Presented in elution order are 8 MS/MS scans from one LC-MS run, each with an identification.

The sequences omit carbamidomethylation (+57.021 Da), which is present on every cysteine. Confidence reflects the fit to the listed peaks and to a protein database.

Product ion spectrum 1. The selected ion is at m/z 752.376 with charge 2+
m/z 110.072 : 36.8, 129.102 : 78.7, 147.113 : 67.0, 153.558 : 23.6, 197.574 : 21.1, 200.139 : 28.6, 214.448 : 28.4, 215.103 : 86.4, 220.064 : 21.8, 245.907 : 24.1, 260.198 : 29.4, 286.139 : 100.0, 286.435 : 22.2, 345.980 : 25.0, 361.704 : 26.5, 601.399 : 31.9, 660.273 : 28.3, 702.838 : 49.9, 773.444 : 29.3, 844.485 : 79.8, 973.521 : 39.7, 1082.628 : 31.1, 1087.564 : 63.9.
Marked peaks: 129.10 -> y1-H2O | 147.11 -> y1 | 215.10 -> b2 | 260.20 -> y2 | 286.14 -> b3 | 601.40 -> y5 | 660.27 -> b6 | 702.84 -> y13^2+ | 773.44 -> y7 | 844.49 -> y8 | 973.52 -> y9 | 1087.56 -> y10
Ranked matches:
- VDAMNEAGDKNVIK [0.99]

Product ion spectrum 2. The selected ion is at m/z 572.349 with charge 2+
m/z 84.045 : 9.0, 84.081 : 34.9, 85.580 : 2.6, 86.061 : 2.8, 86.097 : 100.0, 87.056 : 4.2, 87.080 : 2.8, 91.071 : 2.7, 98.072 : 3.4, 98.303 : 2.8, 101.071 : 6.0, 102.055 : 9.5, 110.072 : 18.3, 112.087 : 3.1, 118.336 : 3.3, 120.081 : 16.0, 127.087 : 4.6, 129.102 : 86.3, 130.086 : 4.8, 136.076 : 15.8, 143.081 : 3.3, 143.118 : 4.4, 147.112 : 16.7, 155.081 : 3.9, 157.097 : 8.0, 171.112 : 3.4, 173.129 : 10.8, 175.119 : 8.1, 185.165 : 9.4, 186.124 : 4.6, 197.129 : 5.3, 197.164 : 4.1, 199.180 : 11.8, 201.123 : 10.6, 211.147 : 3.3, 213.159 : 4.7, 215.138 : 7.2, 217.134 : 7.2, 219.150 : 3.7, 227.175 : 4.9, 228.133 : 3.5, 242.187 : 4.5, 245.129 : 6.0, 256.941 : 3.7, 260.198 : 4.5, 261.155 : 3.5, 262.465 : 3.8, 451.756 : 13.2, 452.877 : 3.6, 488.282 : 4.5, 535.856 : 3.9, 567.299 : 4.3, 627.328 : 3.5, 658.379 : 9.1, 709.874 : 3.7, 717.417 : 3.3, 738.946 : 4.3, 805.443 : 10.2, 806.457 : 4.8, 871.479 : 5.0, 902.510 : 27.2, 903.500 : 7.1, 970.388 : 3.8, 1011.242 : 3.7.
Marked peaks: 84.05 -> imm. Q-NH3 | 84.08 -> imm. K-NH3 | 86.10 -> imm. L/I | 101.07 -> imm. Q | 120.08 -> imm. F | 129.10 -> y1-H2O | 130.09 -> y1-NH3 | 147.11 -> y1 | 186.12 -> y2-H2O | 228.13 -> int. GIG | 242.19 -> b2 | 451.76 -> y9^2+ | 488.28 -> y5 | 658.38 -> y7 | 805.44 -> y8 | 902.51 -> y9
Ranked matches:
- KIPFGIGQVGK [0.99]

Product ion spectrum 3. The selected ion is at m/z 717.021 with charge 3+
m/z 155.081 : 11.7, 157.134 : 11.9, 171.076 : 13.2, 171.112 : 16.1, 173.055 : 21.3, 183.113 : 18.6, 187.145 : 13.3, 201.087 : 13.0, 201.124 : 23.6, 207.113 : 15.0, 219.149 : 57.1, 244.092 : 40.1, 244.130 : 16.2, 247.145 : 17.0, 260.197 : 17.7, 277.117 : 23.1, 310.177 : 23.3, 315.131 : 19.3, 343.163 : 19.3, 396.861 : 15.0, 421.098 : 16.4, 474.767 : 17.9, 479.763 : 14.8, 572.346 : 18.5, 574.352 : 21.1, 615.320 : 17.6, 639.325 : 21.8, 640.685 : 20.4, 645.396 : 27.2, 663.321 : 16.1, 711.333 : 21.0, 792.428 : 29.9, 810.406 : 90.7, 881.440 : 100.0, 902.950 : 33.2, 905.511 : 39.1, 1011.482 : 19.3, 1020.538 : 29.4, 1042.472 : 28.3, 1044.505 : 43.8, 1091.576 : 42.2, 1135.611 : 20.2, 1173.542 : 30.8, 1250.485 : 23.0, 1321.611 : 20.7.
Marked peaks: 310.18 -> y2 | 343.16 -> int. NEV | 479.76 -> b8-H2O^2+ | 615.32 -> b5 | 639.33 -> y5 | 711.33 -> parent-NH3^3+ | 810.41 -> y7 | 881.44 -> y8 | 1044.51 -> y9 | 1173.54 -> y10
Ranked matches:
- KQDDKTLFEYAGNEVTYK [0.90]

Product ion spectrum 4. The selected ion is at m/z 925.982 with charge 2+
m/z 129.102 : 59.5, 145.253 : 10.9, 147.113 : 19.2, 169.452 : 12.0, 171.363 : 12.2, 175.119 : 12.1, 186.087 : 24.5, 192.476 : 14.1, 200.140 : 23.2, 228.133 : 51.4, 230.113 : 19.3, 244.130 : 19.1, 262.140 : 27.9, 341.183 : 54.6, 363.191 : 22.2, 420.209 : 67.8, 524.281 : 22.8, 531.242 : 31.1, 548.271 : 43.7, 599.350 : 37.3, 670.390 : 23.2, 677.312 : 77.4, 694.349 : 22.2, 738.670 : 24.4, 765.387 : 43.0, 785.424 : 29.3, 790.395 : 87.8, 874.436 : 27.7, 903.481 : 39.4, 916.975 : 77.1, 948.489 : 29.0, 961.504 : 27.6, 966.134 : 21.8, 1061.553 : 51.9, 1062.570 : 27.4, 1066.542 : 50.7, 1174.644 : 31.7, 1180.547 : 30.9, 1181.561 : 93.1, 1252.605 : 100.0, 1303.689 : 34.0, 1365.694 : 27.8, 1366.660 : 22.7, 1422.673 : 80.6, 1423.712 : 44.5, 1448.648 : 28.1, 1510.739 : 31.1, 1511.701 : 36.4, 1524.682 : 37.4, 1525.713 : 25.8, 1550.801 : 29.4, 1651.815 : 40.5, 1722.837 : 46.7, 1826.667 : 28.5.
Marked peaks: 129.10 -> y1-H2O | 147.11 -> y1 | 186.09 -> int. QG | 200.14 -> b2 | 230.11 -> int. TQ | 244.13 -> y2-H2O | 262.14 -> y2 | 363.19 -> y3 | 420.21 -> y4 | 531.24 -> y5-NH3 | 548.27 -> y5 | 599.35 -> b6 | 670.39 -> b7 | 677.31 -> y6 | 785.42 -> b8 | 790.40 -> y7 | 903.48 -> y8 | 916.98 -> parent-H2O^2+ | 948.49 -> b9 | 1061.55 -> b10 | 1066.54 -> y9 | 1174.64 -> b11 | 1181.56 -> y10 | 1252.61 -> y11 | 1303.69 -> b12 | 1365.69 -> y12 | 1651.82 -> y15 | 1722.84 -> y16
Ranked matches:
- KATQGLADYILEQGTDK [0.99]

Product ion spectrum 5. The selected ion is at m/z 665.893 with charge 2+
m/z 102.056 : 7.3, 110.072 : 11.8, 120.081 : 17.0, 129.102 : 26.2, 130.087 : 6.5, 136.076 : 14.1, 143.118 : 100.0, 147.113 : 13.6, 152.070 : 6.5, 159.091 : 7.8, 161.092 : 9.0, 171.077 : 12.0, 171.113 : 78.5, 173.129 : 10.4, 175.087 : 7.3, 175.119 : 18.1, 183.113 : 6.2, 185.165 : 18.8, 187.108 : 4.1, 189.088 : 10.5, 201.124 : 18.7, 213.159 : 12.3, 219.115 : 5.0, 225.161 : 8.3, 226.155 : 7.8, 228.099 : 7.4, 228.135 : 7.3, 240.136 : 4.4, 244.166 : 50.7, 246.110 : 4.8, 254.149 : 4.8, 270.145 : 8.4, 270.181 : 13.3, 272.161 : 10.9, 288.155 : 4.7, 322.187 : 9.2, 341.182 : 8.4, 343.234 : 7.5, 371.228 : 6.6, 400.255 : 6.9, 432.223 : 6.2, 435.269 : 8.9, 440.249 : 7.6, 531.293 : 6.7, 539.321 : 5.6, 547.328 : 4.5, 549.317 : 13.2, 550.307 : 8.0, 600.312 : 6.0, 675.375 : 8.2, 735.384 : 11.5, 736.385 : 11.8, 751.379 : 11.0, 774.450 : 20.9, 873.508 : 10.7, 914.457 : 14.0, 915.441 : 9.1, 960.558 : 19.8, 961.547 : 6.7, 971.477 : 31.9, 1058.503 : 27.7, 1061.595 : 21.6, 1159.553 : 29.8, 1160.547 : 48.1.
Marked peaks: 120.08 -> imm. F | 129.10 -> y1-H2O | 130.09 -> y1-NH3 | 143.12 -> a2 | 147.11 -> y1 | 161.09 -> int. TS-CO | 171.08 -> int. TS-H2O | 171.11 -> b2 | 173.13 -> int. VT-CO | 183.11 -> int. VT-H2O | 185.17 -> int. LV-CO | 187.11 -> int. SV | 189.09 -> int. TS | 201.12 -> int. VT | 213.16 -> int. LV | 226.16 -> y2-H2O | 228.14 -> int. VQ | 244.17 -> y2 | 254.15 -> int. GVP | 270.15 -> int. VTS-H2O | 270.18 -> b3 | 288.16 -> int. VTS | 343.23 -> y3 | 371.23 -> b4 | 400.26 -> y4 | 432.22 -> int. VQFG | 440.25 -> b5-H2O | 539.32 -> b6-H2O | 547.33 -> y5 | 675.38 -> y6 | 774.45 -> y7 | 873.51 -> y8 | 960.56 -> y9 | 1061.60 -> y10
Ranked matches:
- GLVTSVVQFGVPK [0.99]

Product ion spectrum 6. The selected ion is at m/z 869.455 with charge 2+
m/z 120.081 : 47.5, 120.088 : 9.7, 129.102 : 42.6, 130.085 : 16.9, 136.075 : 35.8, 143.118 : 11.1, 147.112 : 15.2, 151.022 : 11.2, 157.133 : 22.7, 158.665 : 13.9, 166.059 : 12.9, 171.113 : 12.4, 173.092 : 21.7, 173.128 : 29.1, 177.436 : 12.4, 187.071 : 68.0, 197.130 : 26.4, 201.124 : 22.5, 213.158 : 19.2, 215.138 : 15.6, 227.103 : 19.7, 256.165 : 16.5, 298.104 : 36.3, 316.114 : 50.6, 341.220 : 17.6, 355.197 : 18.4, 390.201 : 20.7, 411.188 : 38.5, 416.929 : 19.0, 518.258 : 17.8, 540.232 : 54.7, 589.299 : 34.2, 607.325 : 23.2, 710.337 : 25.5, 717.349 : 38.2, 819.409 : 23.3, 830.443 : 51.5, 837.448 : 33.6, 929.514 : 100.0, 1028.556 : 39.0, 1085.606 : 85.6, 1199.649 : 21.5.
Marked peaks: 129.10 -> y1-H2O | 130.09 -> y1-NH3 | 143.12 -> int. IG-CO | 147.11 -> y1 | 171.11 -> int. IG | 187.07 -> int. GE | 197.13 -> a2 | 213.16 -> int. VI | 256.17 -> int. GVV | 298.10 -> int. GEE-H2O | 316.11 -> int. GEE | 341.22 -> int. VIQ | 390.20 -> y3 | 411.19 -> b4 | 518.26 -> y4 | 540.23 -> b5 | 589.30 -> y5 | 710.34 -> b7 | 717.35 -> y6 | 830.44 -> y7 | 929.51 -> y8 | 1028.56 -> y9 | 1085.61 -> y10
Ranked matches:
- [-17.0265]-QIGEELGVVIQAQNEK [0.99]

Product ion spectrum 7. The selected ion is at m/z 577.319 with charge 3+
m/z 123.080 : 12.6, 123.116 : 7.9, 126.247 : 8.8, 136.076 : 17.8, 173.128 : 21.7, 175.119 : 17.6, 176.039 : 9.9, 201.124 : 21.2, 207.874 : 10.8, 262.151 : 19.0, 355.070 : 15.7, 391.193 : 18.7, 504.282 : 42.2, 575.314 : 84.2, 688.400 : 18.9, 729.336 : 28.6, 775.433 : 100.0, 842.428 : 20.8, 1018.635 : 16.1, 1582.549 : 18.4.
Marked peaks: 173.13 -> int. IS-CO | 175.12 -> y1 | 201.12 -> int. IS | 262.15 -> y2 | 391.19 -> y3 | 504.28 -> y4 | 575.31 -> y5 | 688.40 -> y6 | 729.34 -> b7 | 775.43 -> y7 | 842.43 -> b8
Ranked matches:
- TGEVNLDLISLALESR [0.99]

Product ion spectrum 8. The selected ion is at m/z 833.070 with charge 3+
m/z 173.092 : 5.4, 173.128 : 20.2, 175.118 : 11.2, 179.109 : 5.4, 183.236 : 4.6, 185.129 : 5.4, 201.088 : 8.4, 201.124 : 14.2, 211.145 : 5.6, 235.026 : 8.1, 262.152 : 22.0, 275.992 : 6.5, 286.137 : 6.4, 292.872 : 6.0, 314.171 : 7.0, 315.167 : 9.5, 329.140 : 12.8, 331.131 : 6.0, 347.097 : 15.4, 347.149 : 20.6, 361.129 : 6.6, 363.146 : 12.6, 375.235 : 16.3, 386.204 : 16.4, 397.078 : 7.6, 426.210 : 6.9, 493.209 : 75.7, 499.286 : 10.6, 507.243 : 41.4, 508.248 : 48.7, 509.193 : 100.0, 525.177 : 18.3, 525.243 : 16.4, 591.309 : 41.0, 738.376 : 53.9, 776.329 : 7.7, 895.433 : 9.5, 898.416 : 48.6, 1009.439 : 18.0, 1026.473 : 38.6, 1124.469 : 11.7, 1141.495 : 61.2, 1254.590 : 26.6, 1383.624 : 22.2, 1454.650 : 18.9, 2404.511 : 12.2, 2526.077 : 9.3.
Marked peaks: 173.09 -> int. AE-CO | 173.13 -> a2 | 175.12 -> y1 | 185.13 -> int. AL | 201.09 -> int. AE | 201.12 -> b2 | 262.15 -> y2 | 314.17 -> int. LAE | 315.17 -> b3 | 375.24 -> y3 | 386.20 -> b4 | 499.29 -> b5 | 591.31 -> y5 | 738.38 -> y6 | 898.42 -> y7 | 1009.44 -> y8-NH3 | 1026.47 -> y8 | 1124.47 -> y9-NH3 | 1141.50 -> y9 | 1254.59 -> y10 | 1383.62 -> y11 | 1454.65 -> y12
Ranked matches:
- SLNALNSETLAELDQCFSEISR [0.99]

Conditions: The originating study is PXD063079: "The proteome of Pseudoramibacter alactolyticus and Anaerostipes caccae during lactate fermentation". Species in the dataset: Anaerostipes caccae and Pseudoramibacter alactolyticus. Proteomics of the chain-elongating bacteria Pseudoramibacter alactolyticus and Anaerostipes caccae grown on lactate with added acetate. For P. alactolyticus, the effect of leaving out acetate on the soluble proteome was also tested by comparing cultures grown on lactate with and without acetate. Sample conditions: material: cells; time: mid-exponential phase. The protein sample was treated with trypsin for digestion. Spectra were recorded on Q Exactive using HCD fragmentation.